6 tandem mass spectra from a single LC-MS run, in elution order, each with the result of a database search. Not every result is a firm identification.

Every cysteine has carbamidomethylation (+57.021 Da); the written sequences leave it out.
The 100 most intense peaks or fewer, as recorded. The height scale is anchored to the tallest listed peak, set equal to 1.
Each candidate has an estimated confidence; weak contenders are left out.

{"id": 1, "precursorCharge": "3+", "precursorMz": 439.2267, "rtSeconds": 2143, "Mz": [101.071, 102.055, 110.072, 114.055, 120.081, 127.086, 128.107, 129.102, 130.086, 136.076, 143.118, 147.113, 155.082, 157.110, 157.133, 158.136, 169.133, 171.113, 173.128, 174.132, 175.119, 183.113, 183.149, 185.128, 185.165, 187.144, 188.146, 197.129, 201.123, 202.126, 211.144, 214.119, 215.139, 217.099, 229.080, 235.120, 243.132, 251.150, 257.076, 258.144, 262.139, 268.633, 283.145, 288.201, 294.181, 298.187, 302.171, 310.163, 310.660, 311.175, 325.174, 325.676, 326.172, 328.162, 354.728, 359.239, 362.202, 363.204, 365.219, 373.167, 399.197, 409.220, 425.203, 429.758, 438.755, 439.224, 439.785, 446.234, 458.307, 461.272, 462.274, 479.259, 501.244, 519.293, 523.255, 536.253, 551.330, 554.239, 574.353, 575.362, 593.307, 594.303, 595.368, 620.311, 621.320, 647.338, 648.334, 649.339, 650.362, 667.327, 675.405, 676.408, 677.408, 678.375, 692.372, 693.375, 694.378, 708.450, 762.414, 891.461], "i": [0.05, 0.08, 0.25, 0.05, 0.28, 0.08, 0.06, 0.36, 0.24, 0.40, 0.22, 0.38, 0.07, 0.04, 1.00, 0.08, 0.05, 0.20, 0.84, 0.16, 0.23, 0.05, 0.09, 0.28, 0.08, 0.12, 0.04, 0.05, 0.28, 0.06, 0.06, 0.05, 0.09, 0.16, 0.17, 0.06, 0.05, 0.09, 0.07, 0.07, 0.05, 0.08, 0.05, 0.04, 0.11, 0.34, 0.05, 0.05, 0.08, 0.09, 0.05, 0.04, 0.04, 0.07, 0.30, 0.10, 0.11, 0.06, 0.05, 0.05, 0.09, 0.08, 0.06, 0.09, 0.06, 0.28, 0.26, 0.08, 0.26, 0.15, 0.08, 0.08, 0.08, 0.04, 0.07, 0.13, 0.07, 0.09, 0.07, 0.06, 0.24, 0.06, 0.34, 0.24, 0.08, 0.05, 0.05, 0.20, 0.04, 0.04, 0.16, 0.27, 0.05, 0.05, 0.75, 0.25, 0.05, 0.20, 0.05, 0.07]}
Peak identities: y1 at 147.11; y2 at 262.14; y3 at 425.20; y4 at 554.24; y5 at 667.33; b2 at 310.16; b4 at 536.25; b4^2 at 268.63; b5 at 649.34; b5^2 at 325.17; b6 at 762.41; b7 at 891.46; b7^2 at 446.23; y1-H2O at 129.10; y1-NH3 at 130.09; parent^3 at 439.22; E immonium at 102.06; H immonium at 110.07; Y immonium at 136.08
Best hit: H(+15.99)RPELIEYDK
Probability correct: 0.70

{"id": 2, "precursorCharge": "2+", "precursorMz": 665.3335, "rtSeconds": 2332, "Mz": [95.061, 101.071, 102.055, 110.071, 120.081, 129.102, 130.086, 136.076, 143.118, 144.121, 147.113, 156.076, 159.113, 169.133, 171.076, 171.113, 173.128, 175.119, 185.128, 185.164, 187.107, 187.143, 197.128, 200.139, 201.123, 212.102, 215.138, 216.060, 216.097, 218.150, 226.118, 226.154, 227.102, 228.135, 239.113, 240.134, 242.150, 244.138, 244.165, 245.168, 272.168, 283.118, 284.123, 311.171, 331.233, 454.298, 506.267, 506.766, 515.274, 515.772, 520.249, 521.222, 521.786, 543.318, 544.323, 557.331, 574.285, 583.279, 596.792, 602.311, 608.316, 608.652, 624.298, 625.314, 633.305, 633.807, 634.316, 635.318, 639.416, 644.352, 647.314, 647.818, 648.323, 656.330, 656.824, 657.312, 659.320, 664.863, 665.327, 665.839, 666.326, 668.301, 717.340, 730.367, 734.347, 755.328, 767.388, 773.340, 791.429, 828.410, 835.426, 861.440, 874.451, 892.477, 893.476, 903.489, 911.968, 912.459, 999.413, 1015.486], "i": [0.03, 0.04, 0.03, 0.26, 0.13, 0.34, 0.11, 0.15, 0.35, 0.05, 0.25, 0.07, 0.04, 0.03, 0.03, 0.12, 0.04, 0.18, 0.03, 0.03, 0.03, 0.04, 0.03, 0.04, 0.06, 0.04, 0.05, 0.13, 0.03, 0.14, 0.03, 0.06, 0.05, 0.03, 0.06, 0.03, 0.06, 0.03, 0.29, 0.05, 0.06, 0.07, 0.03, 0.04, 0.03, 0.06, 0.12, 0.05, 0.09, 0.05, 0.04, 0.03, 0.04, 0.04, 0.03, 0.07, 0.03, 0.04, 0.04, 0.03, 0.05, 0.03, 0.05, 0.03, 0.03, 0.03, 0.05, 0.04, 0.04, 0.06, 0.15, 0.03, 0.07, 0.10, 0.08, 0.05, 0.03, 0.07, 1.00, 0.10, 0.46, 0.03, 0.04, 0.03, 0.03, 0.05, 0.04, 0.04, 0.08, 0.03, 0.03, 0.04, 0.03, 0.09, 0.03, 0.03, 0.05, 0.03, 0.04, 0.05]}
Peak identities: y1 at 147.11; y2 at 218.15; y3 at 331.23; y5 at 557.33; y6 at 644.35; y7 at 791.43; y8 at 892.48; y9^2 at 515.27; b6 at 773.34; b8 at 999.41; y1-H2O at 129.10; y1-NH3 at 130.09; y2-H2O at 200.14; y2-NH3 at 201.12; y8-H2O at 874.45; y9-H2O^2 at 506.27; b2-H2O at 283.12; b4-H2O at 521.22; b5-H2O at 668.30; b6-H2O at 755.33; b10-H2O^2 at 583.28; parent-H2O^2 at 656.33; E immonium at 102.06; H immonium at 110.07; F immonium at 120.08; y9-H2O^2 13C at 506.77; y9^2 13C at 515.77; y8 13C at 893.48
Best hit: FH(+15.99)HTFSPEIAK
Probability correct: 0.70

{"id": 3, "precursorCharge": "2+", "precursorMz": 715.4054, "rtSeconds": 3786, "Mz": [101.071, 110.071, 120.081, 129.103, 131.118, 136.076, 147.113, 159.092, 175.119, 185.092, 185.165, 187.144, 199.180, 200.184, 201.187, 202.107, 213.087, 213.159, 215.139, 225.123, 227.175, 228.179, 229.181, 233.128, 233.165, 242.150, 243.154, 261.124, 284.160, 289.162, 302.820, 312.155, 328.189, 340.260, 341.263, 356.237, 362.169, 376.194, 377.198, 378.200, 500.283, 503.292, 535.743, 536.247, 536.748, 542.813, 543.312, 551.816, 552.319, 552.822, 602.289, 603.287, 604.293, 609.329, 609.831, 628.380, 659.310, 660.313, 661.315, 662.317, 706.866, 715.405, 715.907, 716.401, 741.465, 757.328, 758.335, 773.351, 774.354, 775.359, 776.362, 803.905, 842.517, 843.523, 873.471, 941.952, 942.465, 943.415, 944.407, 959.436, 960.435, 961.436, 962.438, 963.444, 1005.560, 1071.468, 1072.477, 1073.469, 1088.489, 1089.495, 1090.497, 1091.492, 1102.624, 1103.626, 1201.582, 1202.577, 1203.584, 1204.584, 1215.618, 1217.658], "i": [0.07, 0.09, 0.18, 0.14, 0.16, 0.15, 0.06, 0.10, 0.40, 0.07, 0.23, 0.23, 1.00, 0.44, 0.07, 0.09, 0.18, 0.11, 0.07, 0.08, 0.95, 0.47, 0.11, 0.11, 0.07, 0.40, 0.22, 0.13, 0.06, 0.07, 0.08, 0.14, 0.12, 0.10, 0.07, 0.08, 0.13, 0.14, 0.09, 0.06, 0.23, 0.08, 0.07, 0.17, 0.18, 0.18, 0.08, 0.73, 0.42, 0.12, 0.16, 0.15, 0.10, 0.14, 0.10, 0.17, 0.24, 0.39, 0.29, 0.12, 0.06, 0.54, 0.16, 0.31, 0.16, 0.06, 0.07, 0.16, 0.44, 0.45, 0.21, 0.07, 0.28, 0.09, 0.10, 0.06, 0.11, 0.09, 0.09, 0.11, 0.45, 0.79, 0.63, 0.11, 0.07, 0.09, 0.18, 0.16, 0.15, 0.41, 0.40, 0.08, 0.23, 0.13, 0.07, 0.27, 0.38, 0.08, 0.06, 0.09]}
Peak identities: no assignments
Best hit: unidentified

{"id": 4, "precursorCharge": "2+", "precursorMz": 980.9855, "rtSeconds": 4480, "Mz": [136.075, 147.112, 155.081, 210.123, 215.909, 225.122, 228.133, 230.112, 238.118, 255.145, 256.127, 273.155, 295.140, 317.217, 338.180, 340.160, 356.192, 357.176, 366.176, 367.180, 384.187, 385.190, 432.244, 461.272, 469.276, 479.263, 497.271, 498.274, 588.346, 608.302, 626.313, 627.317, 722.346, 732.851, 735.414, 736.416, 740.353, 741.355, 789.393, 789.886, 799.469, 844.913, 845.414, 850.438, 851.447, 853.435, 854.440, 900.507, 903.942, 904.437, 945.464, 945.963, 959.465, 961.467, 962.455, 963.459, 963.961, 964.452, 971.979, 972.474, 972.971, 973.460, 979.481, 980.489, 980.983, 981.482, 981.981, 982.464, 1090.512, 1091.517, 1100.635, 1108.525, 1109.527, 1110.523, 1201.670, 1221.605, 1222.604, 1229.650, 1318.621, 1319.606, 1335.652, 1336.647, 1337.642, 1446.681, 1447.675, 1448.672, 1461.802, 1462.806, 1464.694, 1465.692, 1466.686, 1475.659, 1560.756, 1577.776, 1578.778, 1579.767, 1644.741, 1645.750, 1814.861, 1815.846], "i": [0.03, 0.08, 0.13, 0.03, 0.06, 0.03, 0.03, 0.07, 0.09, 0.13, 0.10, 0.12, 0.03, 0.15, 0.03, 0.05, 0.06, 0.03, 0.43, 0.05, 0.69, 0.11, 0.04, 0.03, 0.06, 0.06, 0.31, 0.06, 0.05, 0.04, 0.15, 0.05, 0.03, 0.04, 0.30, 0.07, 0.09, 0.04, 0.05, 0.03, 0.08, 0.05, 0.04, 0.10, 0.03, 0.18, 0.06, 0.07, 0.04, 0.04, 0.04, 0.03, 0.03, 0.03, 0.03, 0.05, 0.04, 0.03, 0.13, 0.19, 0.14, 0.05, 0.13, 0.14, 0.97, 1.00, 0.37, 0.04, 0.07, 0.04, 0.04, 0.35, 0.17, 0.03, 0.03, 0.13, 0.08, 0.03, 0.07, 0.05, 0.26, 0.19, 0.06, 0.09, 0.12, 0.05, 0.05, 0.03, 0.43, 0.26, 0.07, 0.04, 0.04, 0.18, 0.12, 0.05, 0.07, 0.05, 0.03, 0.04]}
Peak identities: y1 at 147.11; y3 at 317.22; y4 at 432.24; y5 at 588.35; y6 at 735.41; y7 at 850.44; y9 at 1108.53; y10 at 1221.61; y11 at 1335.65; y12 at 1464.69; y12^2 at 732.85; y13 at 1577.78; y13^2 at 789.39; y15^2 at 903.94; b2 at 155.08; b3 at 256.13; b4 at 384.19; b5 at 497.27; b6 at 626.31; b7 at 740.35; b8 at 853.44; b14 at 1644.74; b16 at 1814.86; y8-H2O at 961.47; y8-NH3 at 962.46; y9-H2O at 1090.51; y11-NH3 at 1318.62; y12-H2O at 1446.68; y12-NH3 at 1447.68; y13-NH3 at 1560.76; y14-NH3^2 at 844.91; b3-H2O at 238.12; b4-H2O at 366.18; b5-H2O at 479.26; b6-H2O at 608.30; b7-H2O at 722.35; a3 at 228.13; a4 at 356.19; a5 at 469.28; parent-H2O^2 at 971.98; parent-NH3^2 at 972.47; parent^2 at 980.98; internal TQ at 230.11; internal IEN at 357.18; b4-H2O 13C at 367.18; b4 13C at 385.19; b5 13C at 498.27; b6 13C at 627.32; y6 13C at 736.42; b7 13C at 741.36; y14-NH3^2 13C at 845.41; y7 13C at 851.45; b8 13C at 854.44; y15^2 13C at 904.44; parent-NH3^2 13C at 972.97; parent^2 13C at 981.48; parent^2 13C2 at 981.98; y9-H2O 13C at 1091.52; y9 13C at 1109.53; y9 13C2 at 1110.52; y10 13C at 1222.60; y11 13C at 1336.65; y11 13C2 at 1337.64; y12-NH3 13C at 1448.67; y12 13C at 1465.69; y12 13C2 at 1466.69; y13 13C at 1578.78; b14 13C at 1645.75
Best hit: (+26.02)-AGTQIENIEEDFRDGLK
Probability correct: 0.55

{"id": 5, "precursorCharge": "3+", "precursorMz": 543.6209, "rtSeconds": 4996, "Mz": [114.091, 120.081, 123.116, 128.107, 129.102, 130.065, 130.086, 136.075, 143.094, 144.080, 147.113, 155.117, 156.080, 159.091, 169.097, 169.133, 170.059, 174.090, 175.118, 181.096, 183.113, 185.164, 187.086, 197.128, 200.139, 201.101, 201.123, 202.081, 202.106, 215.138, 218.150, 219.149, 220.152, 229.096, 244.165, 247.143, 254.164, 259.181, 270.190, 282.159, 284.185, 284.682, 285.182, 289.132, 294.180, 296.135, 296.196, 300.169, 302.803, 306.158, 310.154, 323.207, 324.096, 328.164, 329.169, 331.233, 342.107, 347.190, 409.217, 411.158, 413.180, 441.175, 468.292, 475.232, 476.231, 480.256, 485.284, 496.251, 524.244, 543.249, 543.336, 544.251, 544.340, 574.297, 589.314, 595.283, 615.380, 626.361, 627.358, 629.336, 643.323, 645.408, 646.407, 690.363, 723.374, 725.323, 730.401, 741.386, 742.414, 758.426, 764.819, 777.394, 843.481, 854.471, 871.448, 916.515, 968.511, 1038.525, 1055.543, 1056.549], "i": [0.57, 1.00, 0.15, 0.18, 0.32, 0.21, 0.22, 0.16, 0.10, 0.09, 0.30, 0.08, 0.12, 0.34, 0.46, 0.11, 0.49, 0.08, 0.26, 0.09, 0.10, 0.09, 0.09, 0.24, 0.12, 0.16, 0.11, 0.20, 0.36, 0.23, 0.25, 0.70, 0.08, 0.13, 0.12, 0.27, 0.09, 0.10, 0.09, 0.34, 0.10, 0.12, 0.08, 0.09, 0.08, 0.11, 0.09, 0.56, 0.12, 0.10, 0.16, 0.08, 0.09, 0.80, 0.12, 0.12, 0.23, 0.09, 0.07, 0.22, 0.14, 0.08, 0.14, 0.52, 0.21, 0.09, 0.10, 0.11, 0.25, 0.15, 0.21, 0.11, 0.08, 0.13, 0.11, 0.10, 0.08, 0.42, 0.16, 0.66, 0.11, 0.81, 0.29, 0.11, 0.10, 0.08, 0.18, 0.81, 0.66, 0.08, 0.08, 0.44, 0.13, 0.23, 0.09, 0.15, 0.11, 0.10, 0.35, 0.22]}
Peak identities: y1 at 147.11; y2 at 218.15; y3 at 331.23; y4 at 468.29; y6 at 626.36; y7 at 741.39; y8 at 854.47; y9 at 968.51; y10 at 1055.54; b2 at 328.16; b3 at 475.23; b4 at 574.30; y1-H2O at 129.10; y1-NH3 at 130.09; y2-H2O at 200.14; y2-NH3 at 201.12; y7-H2O at 723.37; y10-NH3 at 1038.53; b2-H2O at 310.15; b5-H2O at 643.32; a1 at 114.09; a2 at 300.17; internal GTH at 296.14; internal GTHI at 409.22; internal DGTH at 411.16; F immonium at 120.08; W immonium at 159.09; b2 13C at 329.17; b3 13C at 476.23; y10 13C at 1056.55
Best hit: (+42.01)-VWFVSNIDGTHIAK
Probability correct: 0.85

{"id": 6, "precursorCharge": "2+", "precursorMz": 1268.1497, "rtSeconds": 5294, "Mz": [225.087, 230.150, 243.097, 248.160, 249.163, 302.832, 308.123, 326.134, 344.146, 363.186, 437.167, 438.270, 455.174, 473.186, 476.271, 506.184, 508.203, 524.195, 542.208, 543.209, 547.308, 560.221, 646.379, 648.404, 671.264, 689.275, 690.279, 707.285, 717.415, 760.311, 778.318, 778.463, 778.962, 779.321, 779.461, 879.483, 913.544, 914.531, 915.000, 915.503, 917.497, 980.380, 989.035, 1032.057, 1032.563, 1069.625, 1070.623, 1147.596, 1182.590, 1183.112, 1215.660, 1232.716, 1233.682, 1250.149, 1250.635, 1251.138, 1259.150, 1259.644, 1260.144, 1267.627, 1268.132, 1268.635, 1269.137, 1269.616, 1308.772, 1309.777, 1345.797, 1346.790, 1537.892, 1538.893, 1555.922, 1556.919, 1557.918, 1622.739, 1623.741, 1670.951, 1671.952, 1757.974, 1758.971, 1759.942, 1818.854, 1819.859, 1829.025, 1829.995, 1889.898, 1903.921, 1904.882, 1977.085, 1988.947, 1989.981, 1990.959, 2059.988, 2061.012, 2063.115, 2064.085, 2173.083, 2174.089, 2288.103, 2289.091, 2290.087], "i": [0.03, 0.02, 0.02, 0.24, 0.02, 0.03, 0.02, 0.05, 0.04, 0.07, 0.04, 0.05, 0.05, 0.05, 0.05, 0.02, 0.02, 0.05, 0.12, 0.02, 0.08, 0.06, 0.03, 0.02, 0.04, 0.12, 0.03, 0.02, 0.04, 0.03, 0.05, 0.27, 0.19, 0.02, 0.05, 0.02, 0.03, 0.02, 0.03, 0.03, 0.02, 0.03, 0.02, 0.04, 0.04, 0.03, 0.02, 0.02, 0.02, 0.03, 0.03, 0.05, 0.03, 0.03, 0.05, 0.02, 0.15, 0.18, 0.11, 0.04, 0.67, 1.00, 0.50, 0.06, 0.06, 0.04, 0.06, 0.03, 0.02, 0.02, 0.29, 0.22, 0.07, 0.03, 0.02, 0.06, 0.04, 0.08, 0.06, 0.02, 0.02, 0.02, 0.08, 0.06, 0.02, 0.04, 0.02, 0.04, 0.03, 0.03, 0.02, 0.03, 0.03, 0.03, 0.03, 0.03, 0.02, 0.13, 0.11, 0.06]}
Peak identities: y2 at 248.16; y3 at 363.19; y4 at 476.27; y5 at 547.31; y6 at 646.38; y7 at 717.42; y9 at 913.54; y10 at 1069.63; y11 at 1232.72; y12 at 1345.80; y14 at 1555.92; y14^2 at 778.46; y15 at 1670.95; y16 at 1757.97; y16^2 at 879.48; y17 at 1829.03; y17^2 at 915.00; y19 at 2063.12; y19^2 at 1032.06; b2 at 243.10; b3 at 344.15; b4 at 473.19; b5 at 560.22; b6 at 707.29; b7 at 778.32; b9 at 980.38; b14 at 1622.74; b16 at 1818.85; b17 at 1889.90; b20 at 2173.08; b21 at 2288.10; y2-H2O at 230.15; y11-NH3 at 1215.66; y14-H2O at 1537.89; b2-H2O at 225.09; b3-H2O at 326.13; b4-H2O at 455.17; b5-H2O at 542.21; b6-H2O at 689.28; b7-H2O at 760.31; parent-H2O^2 at 1259.15; internal PVAVA at 438.27; y2 13C at 249.16; b5-H2O 13C at 543.21; b6-H2O 13C at 690.28; y14^2 13C at 778.96; b7 13C at 779.32; y14^2 13C2 at 779.46; y17^2 13C at 915.50; y19^2 13C at 1032.56; y10 13C at 1070.62; parent-H2O^2 13C at 1259.64; parent-H2O^2 13C2 at 1260.14; y12 13C at 1346.79; y14-H2O 13C at 1538.89; y14 13C at 1556.92; y14 13C2 at 1557.92; b14 13C at 1623.74; y15 13C at 1671.95; y16 13C at 1758.97; b16 13C at 1819.86; b20 13C at 2174.09; b21 13C at 2289.09; b21 13C2 at 2290.09
Best hit: (+42.01)-EATESFASDPILYRPVAVALDTK
Probability correct: 0.90

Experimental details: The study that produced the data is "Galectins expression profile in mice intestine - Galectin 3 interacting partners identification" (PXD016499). The sample material stems from Mus musculus. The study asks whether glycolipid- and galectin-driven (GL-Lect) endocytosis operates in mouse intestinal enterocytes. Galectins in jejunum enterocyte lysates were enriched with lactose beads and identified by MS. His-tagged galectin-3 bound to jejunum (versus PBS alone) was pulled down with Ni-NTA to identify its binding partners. The sample: strain: C57BL/6; material: jejunum enterocytes. The peptides result from digestion with trypsin. Fragmentation was carried out by HCD.